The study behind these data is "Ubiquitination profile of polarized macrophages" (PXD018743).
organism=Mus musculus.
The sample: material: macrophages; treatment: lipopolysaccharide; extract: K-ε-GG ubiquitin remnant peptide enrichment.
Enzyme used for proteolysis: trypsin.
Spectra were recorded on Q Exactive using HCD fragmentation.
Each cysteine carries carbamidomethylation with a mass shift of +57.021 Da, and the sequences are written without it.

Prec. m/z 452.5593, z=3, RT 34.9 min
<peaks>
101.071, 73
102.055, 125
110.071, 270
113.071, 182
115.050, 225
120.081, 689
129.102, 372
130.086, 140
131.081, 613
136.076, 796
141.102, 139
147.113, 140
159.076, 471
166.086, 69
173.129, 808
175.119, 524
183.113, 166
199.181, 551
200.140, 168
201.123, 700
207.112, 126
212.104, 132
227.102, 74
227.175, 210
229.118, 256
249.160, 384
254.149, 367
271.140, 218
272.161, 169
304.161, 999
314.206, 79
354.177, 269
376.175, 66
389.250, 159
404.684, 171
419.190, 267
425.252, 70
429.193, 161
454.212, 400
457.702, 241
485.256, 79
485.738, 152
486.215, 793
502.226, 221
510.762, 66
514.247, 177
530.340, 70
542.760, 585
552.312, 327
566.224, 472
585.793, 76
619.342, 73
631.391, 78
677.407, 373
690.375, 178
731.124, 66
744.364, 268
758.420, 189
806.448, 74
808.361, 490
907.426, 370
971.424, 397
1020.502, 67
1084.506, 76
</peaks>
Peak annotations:
175.12  y1
304.16  y2
419.19  y3
566.22  y4
808.36  y5
404.68  y5^2+
971.42  y6
486.22  y6^2+
1084.51  y7
542.76  y7^2+
159.08  b2
272.16  b3
502.23  y4-CH4SO
744.36  y5-CH4SO
907.43  y6-CH4SO
510.76  y7-CH4SO^2+
254.15  b3-H2O
131.08  a2
173.13  SL-CO internal
183.11  SL-H2O internal
199.18  LL-CO internal
201.12  SL internal
227.18  LL internal
314.21  SLL internal
102.06  imm(E)
136.08  imm(Y)
Possible peptides:
* ASLLYK(+114.04)M(+15.99)DER	99%
Calculated monoisotopic mass: 1354.6551 Da
Precursor error: +0.7 ppm
Bond coverage: 8 of 9
Protein's organism: Mus musculus
Measured neutral mass: 1354.656 Da
Residues whose order the peaks leave open: A1-S2